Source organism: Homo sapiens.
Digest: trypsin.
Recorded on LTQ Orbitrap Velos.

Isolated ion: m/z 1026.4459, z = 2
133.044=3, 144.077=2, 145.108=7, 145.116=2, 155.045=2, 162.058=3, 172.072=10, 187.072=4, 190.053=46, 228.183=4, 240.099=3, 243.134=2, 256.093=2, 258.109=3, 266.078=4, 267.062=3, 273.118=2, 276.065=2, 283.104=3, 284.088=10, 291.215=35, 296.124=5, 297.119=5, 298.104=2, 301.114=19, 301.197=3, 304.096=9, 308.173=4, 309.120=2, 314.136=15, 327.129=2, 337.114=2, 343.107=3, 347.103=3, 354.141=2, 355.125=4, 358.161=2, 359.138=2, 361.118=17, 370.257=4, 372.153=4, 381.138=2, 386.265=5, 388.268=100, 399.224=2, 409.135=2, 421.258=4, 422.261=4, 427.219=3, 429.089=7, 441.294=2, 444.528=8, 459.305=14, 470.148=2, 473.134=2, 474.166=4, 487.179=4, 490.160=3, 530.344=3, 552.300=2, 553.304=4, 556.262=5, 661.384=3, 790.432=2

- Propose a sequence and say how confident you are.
  #1 [Acetyl]-M[Oxidation]NGEADC[Carbamidomethyl]PTDLEMAAPK[iTRAQ4plex], confident

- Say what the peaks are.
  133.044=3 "Imm-C(cam)", 144.077=2 "int NG-CO", 145.108=7 "?", 145.116=2 "?", 155.045=2 "?", 162.058=3 "a1", 172.072=10 "int NG", 187.072=4 "int GE", 190.053=46 "b1", 228.183=4 "?", 240.099=3 "b2-CH4SO", 243.134=2 "int LE", 256.093=2 "?", 258.109=3 "int GEA", 266.078=4 "?", 267.062=3 "?", 273.118=2 "?", 276.065=2 "int DC[Carbamidomethyl]", 283.104=3 "int NGE-H2O", 284.088=10 "?", 291.215=35 "y1", 296.124=5 "int PTD-H2O", 297.119=5 "b3-CH4SO", 298.104=2 "?", 301.114=19 "int NGE", 301.197=3 "?", 304.096=9 "b2", 308.173=4 "?", 309.120=2 "?", 314.136=15 "int PTD", 327.129=2 "?", 337.114=2 "?", 343.107=3 "b3-H2O", 347.103=3 "int ADC[Carbamidomethyl]", 354.141=2 "?", 355.125=4 "?", 358.161=2 "int DLE", 359.138=2 "int C[Carbamidomethyl]PT", 361.118=17 "b3", 370.257=4 "y2-H2O", 372.153=4 "int NGEA", 381.138=2 "?", 386.265=5 "?", 388.268=100 "y2", 399.224=2 "?", 409.135=2 "?", 421.258=4 "?", 422.261=4 "?", 427.219=3 "int PTDL", 429.089=7 "?", 441.294=2 "y3-H2O", 444.528=8 "?", 459.305=14 "y3", 470.148=2 "?", 473.134=2 "b4-NH3", 474.166=4 "int DC[Carbamidomethyl]PT", 487.179=4 "?", 490.160=3 "b4", 530.344=3 "y4", 552.300=2 "?", 553.304=4 "?", 556.262=5 "int PTDLE", 661.384=3 "y5", 790.432=2 "y6"

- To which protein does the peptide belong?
  Nucleolar transcription factor 1 (UBTF, P17480), residues 1 to 17.